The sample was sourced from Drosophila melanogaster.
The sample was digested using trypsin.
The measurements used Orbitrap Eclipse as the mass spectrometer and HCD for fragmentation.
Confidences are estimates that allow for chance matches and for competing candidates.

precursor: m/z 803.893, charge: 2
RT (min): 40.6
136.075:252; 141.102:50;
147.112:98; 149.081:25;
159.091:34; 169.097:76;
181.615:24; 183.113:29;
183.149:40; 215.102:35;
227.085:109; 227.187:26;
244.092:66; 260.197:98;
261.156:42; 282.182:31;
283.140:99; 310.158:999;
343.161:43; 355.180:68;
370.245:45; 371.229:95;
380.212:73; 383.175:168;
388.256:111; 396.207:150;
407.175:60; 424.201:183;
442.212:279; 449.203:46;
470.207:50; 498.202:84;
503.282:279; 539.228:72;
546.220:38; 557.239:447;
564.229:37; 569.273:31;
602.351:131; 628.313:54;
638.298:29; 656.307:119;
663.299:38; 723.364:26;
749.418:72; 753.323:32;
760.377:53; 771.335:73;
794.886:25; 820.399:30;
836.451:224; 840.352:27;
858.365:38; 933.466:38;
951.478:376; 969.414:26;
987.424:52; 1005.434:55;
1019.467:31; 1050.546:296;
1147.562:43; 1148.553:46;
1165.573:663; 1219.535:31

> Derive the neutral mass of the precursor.
1605.771 Da, obtained as 2 × (m/z − 1.00728).

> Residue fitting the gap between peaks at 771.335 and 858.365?
Observed difference: 87.030. Matching residue: serine (S). Residue mass: 87.032.

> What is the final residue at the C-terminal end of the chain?
It is lysine (K).

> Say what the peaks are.
147.112 y1, 260.197 y2, 388.256 y3, 503.282 y4, 602.351 y5, 749.418 y6, 836.451 y7, 951.478 y8, 1050.546 y9, 1165.573 y10, 760.377 y11++, 442.212 b2, 557.239 b3, 656.307 b4, 771.335 b5, 858.365 b6, 1005.434 b7, 1219.535 b9, 370.245 y3-H2O, 371.229 y3-NH3, 933.466 y8-H2O, 1147.562 y10-H2O, 1148.553 y10-NH3, 424.201 b2-H2O, 539.228 b3-H2O, 638.298 b4-H2O, 753.323 b5-H2O, 840.352 b6-H2O, 987.424 b7-H2O, 628.313 a4, 794.886 prec-H2O++, 215.102 internal DV, 244.092 internal DQ, 343.161 internal VDQ, 449.203 internal VDSF, 470.207 internal K[Biotin]D, 569.273 internal K[Biotin]DV

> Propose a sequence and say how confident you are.
- SK[Biotin]DVDSFVDQLK [probable]